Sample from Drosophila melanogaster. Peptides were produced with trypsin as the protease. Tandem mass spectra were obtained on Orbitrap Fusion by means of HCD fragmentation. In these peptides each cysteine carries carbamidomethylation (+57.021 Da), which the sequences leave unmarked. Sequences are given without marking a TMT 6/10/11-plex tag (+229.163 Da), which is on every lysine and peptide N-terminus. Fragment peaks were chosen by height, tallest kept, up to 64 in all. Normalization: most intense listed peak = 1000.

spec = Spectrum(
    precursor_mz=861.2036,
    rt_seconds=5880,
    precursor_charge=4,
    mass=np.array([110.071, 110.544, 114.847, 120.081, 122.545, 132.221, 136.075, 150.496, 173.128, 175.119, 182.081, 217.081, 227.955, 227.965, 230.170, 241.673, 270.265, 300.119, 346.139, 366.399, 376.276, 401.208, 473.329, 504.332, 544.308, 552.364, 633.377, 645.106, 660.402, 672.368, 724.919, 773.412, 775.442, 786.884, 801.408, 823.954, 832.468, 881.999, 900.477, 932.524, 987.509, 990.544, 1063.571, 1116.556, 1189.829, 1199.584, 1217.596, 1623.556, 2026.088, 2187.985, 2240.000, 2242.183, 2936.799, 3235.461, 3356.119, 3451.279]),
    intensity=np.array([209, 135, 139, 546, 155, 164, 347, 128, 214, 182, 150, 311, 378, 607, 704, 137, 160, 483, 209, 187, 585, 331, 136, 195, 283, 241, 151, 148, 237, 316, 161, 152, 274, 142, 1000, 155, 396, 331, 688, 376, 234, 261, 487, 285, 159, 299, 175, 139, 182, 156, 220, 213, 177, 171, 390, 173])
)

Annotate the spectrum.
376.276 -> y(1)+; 504.332 -> y(2)+; 633.377 -> y(3)+; 552.364 -> y(5)++; 660.402 -> y(7)++; 724.919 -> y(8)++; 775.442 -> y(9)++; 832.468 -> y(10)++; 881.999 -> y(11)++; 932.524 -> y(12)++; 1063.571 -> y(14)++; 544.308 -> b(2)+; 672.368 -> b(3)+; 801.408 -> b(4)+; 900.477 -> b(5)+; 987.509 -> b(6)+; 1116.556 -> b(7)+; 1217.596 -> b(8)+; 823.954 -> y(10)-NH3++; 1199.584 -> b(8)-H2O+; 773.412 -> a(4)+; 217.081 -> int. SE; 120.081 -> Imm-F; 230.170 -> tag ion

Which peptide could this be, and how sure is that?
WQQEVSETVFDTVNTETDKLEQK [high]

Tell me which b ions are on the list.
b2, b3, b4, b5, b6, b7 and b8.

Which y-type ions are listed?
y1, y2, y3, y5, y7, y8, y9, y10, y11, y12 and y14.

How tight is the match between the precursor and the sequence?
-1.9 ppm, based on a calculated m/z of 861.2053.

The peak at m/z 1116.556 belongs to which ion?
The m/z 1116.556 peak is b(7)+, meaning the first 7 residues (WQQEVSE), charge 1+.